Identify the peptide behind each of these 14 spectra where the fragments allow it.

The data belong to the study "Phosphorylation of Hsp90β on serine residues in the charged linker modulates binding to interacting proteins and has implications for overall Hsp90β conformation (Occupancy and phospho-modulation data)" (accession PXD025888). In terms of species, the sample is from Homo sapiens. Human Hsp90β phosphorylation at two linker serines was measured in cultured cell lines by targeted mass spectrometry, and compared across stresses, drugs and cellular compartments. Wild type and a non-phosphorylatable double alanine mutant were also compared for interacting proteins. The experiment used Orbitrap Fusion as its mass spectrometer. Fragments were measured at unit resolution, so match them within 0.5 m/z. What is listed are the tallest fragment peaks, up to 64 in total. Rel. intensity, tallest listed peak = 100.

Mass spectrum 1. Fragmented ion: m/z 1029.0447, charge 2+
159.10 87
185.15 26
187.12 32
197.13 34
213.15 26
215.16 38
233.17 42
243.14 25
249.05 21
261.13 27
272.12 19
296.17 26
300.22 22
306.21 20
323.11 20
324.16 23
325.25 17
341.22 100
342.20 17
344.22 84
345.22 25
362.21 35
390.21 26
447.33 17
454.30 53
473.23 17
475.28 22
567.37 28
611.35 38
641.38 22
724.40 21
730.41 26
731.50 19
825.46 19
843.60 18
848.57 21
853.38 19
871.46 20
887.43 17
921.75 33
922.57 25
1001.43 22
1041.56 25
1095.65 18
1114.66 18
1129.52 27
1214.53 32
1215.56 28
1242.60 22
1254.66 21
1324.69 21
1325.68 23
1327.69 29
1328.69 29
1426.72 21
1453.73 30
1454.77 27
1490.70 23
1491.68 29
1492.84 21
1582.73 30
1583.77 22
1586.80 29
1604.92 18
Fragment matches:
341.22	y2
454.30	y3
567.37	y4
730.41	y5
843.60	y6
1324.69	y10
1453.73	y11
1582.73	y12
921.75	y14(2+)
215.16	b2
362.21	b3
475.28	b4
1214.53	b10
1327.69	b11
1490.70	b12
323.11	y2-H2O
324.16	y2-NH3
825.46	y6-H2O
197.13	b2-H2O
344.22	b3-H2O
1586.80	b13-NH3
187.12	a2
447.33	a4
848.57	y13(2+) or b7
159.10	immonium W
1215.56	b10 13C
1328.69	b11 13C
1454.77	y11 13C
1583.77	y12 13C
Peptide call: LTFLEEDDK[+8.0142]DLYILWK[+8.0142] [0.99]
PTMs: a heavy SILAC label on K9 and a heavy SILAC label on K16

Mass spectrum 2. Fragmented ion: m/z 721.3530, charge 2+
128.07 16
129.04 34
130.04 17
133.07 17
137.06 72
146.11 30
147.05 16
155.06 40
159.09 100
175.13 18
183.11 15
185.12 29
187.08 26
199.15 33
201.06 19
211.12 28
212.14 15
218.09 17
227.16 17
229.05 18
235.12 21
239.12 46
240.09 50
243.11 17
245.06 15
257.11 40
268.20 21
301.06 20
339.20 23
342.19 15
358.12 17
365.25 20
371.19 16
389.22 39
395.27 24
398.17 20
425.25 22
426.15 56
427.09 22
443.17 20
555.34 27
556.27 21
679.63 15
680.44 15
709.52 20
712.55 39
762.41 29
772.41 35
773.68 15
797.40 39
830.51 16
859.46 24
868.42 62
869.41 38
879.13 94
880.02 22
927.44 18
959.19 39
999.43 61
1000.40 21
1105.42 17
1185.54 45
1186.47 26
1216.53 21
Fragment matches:
155.06	y1
268.20	y2
339.20	y3
555.34	y5
342.19	y6(2+)
797.40	y7
868.42	y8
999.43	y9
1185.54	y10
257.11	b2
443.17	b3
137.06	y1-H2O
239.12	b2-H2O
240.09	b2-NH3
425.25	b3-H2O
426.15	b3-NH3
229.05	a2
712.55	p-H2O(2+)
159.09	immonium W
427.09	b3-NH3 13C
869.41	y8 13C
1000.40	y9 13C
1186.47	y10 13C
Peptide call: QQWMANQSEALK[+8.0142] [0.99]
PTMs: a heavy SILAC label on K12

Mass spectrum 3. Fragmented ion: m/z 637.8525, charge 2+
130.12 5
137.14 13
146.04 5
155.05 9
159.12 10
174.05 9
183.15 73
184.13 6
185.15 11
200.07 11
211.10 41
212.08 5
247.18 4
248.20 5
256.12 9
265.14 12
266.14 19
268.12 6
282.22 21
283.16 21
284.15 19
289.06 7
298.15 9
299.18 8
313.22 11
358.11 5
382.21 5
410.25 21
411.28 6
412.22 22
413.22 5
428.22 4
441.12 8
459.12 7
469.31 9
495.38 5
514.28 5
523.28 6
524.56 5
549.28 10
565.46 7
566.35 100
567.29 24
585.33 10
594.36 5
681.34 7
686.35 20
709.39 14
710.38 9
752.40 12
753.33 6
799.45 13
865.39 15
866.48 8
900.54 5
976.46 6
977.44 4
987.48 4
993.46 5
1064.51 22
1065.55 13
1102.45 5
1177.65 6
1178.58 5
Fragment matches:
155.05	y1
283.16	y2
469.31	y3
566.35	y4
681.34	y5
752.40	y6
865.39	y7
993.46	y8
1064.51	y9
1177.65	y10
211.10	b2
282.22	b3
410.25	b4
523.28	b5
594.36	b6
709.39	b7
137.14	y1-H2O
265.14	y2-H2O
266.14	y2-NH3
549.28	y4-NH3
976.46	y8-NH3
183.15	a2
382.21	a4
495.38	a5
159.12	immonium W
411.28	b4 13C
567.29	y4 13C
753.33	y6 13C
866.48	y7 13C
977.44	y8-NH3 13C
1065.55	y9 13C
1178.58	y10 13C
Peptide call: PLAQLADPWQK[+8.0142] [0.99]
PTMs: a heavy SILAC label on K11

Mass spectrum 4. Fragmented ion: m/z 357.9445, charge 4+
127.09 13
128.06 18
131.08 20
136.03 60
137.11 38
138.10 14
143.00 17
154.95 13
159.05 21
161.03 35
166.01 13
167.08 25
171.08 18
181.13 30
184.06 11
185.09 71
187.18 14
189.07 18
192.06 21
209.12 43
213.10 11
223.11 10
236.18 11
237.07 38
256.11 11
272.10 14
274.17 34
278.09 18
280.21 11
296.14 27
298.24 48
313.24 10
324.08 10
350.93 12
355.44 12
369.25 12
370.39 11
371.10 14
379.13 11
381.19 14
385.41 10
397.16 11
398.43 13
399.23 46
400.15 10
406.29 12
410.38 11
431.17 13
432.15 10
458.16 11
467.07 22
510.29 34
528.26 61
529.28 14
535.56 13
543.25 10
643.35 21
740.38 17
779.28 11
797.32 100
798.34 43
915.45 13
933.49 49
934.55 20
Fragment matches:
185.09	y1
298.24	y2
399.23	y3
528.26	y4
643.35	y5
740.38	y6
797.32	y7
933.49	y8
167.08	y1-H2O
280.21	y2-H2O
510.29	y4-H2O
381.19	y3-H2O or y10(3+)
400.15	y3 13C
529.28	y4 13C
798.34	y7 13C
934.55	y8 13C
Peptide call: VTSAHK[+8.0142]GPDETLR[+10.0083] [0.99]
PTMs: a heavy SILAC label on K6 and a heavy SILAC label on R13

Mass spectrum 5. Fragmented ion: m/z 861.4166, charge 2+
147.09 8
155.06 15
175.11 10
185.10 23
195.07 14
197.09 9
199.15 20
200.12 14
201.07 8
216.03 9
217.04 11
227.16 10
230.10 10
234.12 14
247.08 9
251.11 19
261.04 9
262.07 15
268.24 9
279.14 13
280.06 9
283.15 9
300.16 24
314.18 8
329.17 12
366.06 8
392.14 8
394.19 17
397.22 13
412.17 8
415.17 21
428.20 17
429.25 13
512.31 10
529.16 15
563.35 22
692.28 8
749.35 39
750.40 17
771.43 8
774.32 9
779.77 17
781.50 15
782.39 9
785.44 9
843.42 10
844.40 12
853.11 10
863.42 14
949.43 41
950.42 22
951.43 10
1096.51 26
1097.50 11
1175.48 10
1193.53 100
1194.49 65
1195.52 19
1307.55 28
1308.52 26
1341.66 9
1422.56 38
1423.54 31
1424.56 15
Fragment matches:
185.10	y1
329.17	y3
563.35	y5
692.28	y6
749.35	y7
949.43	y9
1096.51	y10
1193.53	y11
1307.55	y12
1422.56	y13
779.77	y14(2+)
300.16	b2
415.17	b3
529.16	b4
366.06	y7-H2O(2+)
844.40	y8-H2O
283.15	b2-NH3
397.22	b3-H2O
843.42	b7-NH3
750.40	y7 13C
950.42	y9 13C
1097.50	y10 13C
1194.49	y11 13C
1308.52	y12 13C
1423.54	y13 13C
Peptide call: YK[+8.0142]DNPFSLGESFGSR[+10.0083] [0.99]
PTMs: a heavy SILAC label on K2 and a heavy SILAC label on R15

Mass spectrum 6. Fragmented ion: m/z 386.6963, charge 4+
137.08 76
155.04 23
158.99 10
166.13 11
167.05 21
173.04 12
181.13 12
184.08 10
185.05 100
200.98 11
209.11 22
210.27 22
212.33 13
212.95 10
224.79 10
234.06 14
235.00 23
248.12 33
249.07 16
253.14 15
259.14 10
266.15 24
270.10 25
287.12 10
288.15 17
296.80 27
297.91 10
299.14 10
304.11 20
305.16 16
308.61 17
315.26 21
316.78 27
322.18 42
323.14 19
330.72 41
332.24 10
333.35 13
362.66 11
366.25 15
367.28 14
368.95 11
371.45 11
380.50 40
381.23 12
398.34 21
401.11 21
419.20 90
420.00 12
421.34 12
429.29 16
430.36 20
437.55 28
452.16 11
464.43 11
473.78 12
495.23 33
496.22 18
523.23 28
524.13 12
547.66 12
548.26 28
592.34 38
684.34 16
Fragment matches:
185.05	y1
322.18	y2
419.20	y3
684.34	y5
266.15	b2
452.16	b3
523.23	b4
366.25	b6(2+)
495.23	b8(2+)
248.12	b2-H2O
330.72	b5(2+) or b8(3+)
158.99	immonium W
420.00	y3 13C
524.13	b4 13C
Peptide call: HQWAHAEEK[+8.0142]PHR[+10.0083] [0.99]
PTMs: a heavy SILAC label on K9 and a heavy SILAC label on R12

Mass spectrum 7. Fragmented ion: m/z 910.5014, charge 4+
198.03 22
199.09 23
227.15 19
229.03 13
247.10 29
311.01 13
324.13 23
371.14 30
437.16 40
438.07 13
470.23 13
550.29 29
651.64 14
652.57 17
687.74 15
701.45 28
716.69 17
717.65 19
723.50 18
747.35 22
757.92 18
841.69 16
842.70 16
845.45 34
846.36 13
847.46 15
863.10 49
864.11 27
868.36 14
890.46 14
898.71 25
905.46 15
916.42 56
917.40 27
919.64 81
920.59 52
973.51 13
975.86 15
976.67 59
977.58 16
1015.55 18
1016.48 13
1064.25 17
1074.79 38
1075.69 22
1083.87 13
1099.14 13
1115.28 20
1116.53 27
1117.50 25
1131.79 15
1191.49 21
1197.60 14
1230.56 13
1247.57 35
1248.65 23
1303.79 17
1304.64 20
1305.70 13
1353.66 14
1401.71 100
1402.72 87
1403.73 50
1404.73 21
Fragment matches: no ion series assigned
Peptide call: unknown

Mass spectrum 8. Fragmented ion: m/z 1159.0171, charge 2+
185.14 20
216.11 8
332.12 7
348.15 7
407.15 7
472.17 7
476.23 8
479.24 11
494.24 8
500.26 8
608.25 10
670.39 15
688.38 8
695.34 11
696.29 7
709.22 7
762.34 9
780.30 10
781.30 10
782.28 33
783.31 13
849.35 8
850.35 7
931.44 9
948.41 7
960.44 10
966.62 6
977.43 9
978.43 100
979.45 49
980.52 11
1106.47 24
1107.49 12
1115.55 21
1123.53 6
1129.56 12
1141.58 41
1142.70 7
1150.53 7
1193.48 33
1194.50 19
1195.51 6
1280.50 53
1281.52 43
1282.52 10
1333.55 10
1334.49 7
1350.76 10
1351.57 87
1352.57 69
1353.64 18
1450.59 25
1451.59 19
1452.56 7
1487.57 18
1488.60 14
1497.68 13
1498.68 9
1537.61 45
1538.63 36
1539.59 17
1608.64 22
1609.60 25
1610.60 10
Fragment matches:
185.14	y1
348.15	y2
479.24	y3
608.25	y4
695.34	y5
782.28	y6
978.43	y8
1106.47	y9
1193.48	y10
1280.50	y11
1351.57	y12
1450.59	y13
1537.61	y14
1608.64	y15
407.15	b4
494.24	b5
709.22	b7
780.30	b8
960.44	y8-H2O
1333.55	y12-H2O
332.12	b3-H2O
476.23	b5-H2O
762.34	b8-H2O
849.35	b9-H2O
948.41	b10-H2O
696.29	y5 13C
783.31	y6 13C
979.45	y8 13C
1107.49	y9 13C
1194.50	y10 13C
1281.52	y11 13C
1352.57	y12 13C
1451.59	y13 13C
1538.63	y14 13C
1609.60	y15 13C
Peptide call: DSFGSSQASVASSQPVSSEMYR[+10.0083] [0.99]
PTMs: a heavy SILAC label on R22

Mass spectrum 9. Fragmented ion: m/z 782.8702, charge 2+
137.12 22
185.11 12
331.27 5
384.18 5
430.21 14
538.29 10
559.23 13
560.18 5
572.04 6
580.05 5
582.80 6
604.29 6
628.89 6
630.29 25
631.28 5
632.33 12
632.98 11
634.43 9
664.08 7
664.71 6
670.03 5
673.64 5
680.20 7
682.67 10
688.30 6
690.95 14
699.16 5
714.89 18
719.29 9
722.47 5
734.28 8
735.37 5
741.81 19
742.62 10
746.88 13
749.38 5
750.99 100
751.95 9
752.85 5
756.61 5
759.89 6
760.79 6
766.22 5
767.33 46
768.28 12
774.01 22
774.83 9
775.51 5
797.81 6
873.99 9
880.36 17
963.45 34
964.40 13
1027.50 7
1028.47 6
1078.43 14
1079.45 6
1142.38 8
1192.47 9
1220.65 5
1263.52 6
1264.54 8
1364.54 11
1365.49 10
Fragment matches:
185.11	y1
430.21	y3
559.23	y4
630.29	y5
767.33	y6
384.18	y6(2+)
880.36	y7
1027.50	y8
1142.38	y9
628.89	y10(2+)
714.89	y12(2+)
538.29	b5
690.95	b12(2+)
749.38	y6-H2O
774.01	p-H2O(2+)
560.18	y4 13C
631.28	y5 13C
768.28	y6 13C
1028.47	y8 13C
Peptide call: K[+8.0142]TANDM[+15.9949]IHAENMR[+10.0083] [0.99]
PTMs: a heavy SILAC label on K1, oxidation on M6 and a heavy SILAC label on R13

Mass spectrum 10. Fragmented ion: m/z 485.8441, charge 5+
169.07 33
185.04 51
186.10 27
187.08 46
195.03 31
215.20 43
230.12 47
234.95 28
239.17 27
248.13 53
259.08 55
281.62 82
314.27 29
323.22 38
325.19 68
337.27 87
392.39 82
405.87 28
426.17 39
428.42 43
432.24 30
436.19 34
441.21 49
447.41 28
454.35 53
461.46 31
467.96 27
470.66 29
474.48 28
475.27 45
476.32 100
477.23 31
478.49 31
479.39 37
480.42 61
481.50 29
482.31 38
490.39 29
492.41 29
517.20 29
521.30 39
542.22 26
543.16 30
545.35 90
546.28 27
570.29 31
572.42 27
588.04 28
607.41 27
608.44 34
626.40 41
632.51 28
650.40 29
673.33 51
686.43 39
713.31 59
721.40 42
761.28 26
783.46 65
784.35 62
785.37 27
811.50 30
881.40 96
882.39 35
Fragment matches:
325.19	y3
454.35	y4
626.40	y6
713.31	y7
784.35	y8
881.40	y9
761.28	y14(2+)
632.51	y18(3+)
215.20	b2
521.30	b10(2+)
187.08	a2
482.31	p-H2O(5+)
882.39	y9 13C
Peptide call: LTQTSGQSTHTHK[+8.0142]EPASGDEGIK[+8.0142] [0.99]
PTMs: a heavy SILAC label on K13 and a heavy SILAC label on K23

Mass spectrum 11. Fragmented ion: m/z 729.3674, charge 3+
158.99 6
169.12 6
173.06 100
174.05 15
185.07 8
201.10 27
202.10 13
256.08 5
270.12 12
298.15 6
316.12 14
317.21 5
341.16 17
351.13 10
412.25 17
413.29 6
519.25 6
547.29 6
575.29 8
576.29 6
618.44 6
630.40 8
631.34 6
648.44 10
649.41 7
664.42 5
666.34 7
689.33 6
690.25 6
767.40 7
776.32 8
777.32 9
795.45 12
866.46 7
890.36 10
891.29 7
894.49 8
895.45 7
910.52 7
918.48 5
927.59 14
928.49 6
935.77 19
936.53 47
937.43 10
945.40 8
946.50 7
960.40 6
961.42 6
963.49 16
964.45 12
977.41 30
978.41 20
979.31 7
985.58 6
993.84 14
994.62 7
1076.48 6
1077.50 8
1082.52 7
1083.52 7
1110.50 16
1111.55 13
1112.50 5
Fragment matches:
270.12	y2
341.16	y3
412.25	y4
575.29	y5
689.33	y6
776.32	y7
890.36	y8
977.41	y9
1076.48	y10
935.77	y17(2+)
993.84	y18(2+)
201.10	b2
316.12	b3
666.34	b6
963.49	b9
1110.50	b10
960.40	y9-NH3
298.15	b3-H2O
945.40	b9-H2O
173.06	a2
891.29	y8 13C
964.45	b9 13C
978.41	y9 13C
1111.55	b10 13C
Peptide call: SLDPSR[+10.0083]PVTFVSNSNYAADK[+8.0142] [0.99]
PTMs: a heavy SILAC label on R6 and a heavy SILAC label on K20

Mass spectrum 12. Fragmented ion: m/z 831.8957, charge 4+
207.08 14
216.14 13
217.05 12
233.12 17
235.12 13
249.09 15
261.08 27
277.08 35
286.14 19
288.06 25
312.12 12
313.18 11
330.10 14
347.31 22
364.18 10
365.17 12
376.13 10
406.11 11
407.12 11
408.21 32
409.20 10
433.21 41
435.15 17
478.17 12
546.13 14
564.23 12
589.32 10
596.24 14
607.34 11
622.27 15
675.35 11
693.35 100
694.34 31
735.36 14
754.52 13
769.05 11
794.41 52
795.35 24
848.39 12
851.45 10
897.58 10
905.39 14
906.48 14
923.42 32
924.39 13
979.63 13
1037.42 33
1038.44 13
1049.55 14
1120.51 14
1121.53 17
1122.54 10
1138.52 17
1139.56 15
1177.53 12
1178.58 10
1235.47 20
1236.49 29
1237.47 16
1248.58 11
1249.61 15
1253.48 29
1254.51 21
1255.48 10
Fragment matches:
286.14	y2
433.21	y3
596.24	y4
693.35	y5
347.31	y5(2+)
794.41	y6
923.42	y7
1037.42	y8
1138.52	y9
1253.48	y10
435.15	b4
564.23	b5
675.35	y5-H2O
905.39	y7-H2O
1120.51	y9-H2O
1121.53	y9-NH3
288.06	b3-H2O
769.05	b14-H2O(2+)
897.58	b16-H2O(2+) or y22(3+)
906.48	b16(2+) or y7-NH3
694.34	y5 13C
795.35	y6 13C
924.39	y7 13C
1038.44	y8 13C
1122.54	y9-NH3 13C
1139.56	y9 13C
1254.51	y10 13C
Peptide call: ASFEEASNQLINHIEQFLDTNETPYFMK[+8.0142] [0.99]
PTMs: a heavy SILAC label on K28

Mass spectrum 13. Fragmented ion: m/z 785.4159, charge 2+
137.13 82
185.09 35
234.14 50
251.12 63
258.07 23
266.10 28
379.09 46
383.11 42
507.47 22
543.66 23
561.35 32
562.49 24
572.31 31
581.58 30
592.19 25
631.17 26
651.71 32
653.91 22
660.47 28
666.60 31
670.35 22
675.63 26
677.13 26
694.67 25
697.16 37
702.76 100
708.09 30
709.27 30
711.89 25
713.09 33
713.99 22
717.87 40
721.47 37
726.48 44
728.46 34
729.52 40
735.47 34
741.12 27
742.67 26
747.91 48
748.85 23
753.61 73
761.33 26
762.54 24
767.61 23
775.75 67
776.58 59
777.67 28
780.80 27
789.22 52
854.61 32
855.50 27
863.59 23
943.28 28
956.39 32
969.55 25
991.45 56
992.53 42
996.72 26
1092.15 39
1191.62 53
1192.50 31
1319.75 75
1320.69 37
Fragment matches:
581.58	y4
753.61	y6
854.61	y7
991.45	y8
1191.62	y10
1319.75	y11
660.47	y11(2+)
251.12	b2
379.09	b3
137.13	y1-H2O
561.35	b5-H2O
992.53	y8 13C
1192.50	y10 13C
1320.69	y11 13C
Peptide call: LHQTVHTGDR[+10.0083]PYK[+8.0142] [0.99]
PTMs: a heavy SILAC label on R10 and a heavy SILAC label on K13

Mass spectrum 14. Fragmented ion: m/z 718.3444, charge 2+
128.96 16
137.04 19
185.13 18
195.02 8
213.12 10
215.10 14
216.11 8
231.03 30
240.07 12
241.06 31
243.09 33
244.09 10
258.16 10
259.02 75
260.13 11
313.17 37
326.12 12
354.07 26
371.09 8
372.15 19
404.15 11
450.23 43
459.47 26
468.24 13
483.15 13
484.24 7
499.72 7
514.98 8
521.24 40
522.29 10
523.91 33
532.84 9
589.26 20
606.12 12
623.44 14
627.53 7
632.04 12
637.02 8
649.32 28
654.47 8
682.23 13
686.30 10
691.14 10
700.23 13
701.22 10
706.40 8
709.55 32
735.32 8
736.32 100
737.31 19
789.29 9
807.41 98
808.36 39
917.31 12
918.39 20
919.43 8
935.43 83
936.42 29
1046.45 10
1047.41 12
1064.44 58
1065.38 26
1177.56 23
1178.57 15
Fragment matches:
185.13	y1
313.17	y3
450.23	y4
521.24	y5
649.32	y6
736.32	y7
807.41	y8
404.15	y8(2+)
935.43	y9
468.24	y9(2+)
1064.44	y10
532.84	y10(2+)
1177.56	y11
589.26	y11(2+)
259.02	b2
372.15	b3
700.23	b6
918.39	y9-NH3
1046.45	y10-H2O
1047.41	y10-NH3
523.91	y10-H2O(2+)
241.06	b2-H2O
354.07	b3-H2O
483.15	b4-H2O
682.23	b6-H2O
231.03	a2
709.55	p-H2O(2+)
522.29	y5 13C
737.31	y7 13C
808.36	y8 13C
919.43	y9-NH3 13C
936.42	y9 13C
1065.38	y10 13C
1178.57	y11 13C
Peptide call: EELEQASQAHGAR[+10.0083] [0.99]
PTMs: a heavy SILAC label on R13